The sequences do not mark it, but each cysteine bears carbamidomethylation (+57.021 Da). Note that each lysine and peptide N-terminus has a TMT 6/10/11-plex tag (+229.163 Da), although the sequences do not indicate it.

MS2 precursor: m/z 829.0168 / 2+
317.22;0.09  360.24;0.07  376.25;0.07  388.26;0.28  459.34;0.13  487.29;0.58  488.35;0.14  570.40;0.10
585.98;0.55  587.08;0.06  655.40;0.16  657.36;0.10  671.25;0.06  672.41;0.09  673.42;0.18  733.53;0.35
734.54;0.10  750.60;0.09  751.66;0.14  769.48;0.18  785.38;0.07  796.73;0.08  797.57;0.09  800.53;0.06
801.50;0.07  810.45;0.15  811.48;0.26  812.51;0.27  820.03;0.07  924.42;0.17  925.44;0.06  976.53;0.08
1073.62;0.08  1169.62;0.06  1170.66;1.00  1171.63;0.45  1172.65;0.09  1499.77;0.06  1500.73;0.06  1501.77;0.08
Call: SAVPPGADKK
Estimated confidence: 99%
Modified residues: only the fixed ones
Formula: C66[13C]12H132N15[15N]3O20
Bond coverage: 7 of 9
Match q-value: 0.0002
Order not shown by the fragments: G6-D8
Ion assignments:
317.22;0.09(b1)  360.24;0.07(a2)  376.25;0.07(y1)  388.26;0.28(b2)  459.34;0.13(a3)  487.29;0.58(b3)  488.35;0.14(b3+i)  570.40;0.10(?)
585.98;0.55(y7²⁺)  587.08;0.06(?)  655.40;0.16(?)  657.36;0.10(?)  671.25;0.06(y9²⁺)  672.41;0.09(?)  673.42;0.18(?)  733.53;0.35(y2)
734.54;0.10(y2+i)  750.60;0.09(?)  751.66;0.14(?)  769.48;0.18(?)  785.38;0.07(?)  796.73;0.08(?)  797.57;0.09(?)  800.53;0.06(?)
801.50;0.07(?)  810.45;0.15(?)  811.48;0.26(?)  812.51;0.27(?)  820.03;0.07(prec-H2O²⁺)  924.42;0.17(b8)  925.44;0.06(b8+i)  976.53;0.08(y5)
1073.62;0.08(y6)  1169.62;0.06(?)  1170.66;1.00(y7)  1171.63;0.45(y7+i)  1172.65;0.09(?)  1499.77;0.06(?)  1500.73;0.06(?)  1501.77;0.08(?)

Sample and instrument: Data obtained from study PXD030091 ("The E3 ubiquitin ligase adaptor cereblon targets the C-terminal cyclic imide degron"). The study covers Homo sapiens and Bos taurus. Experimental condition: strain: HEK293T; material: cells. Proteins were cut into peptides with trypsin. MS instrument: Orbitrap Fusion Lumos | fragmentation: CID. Fragment tolerance: 0.5 m/z.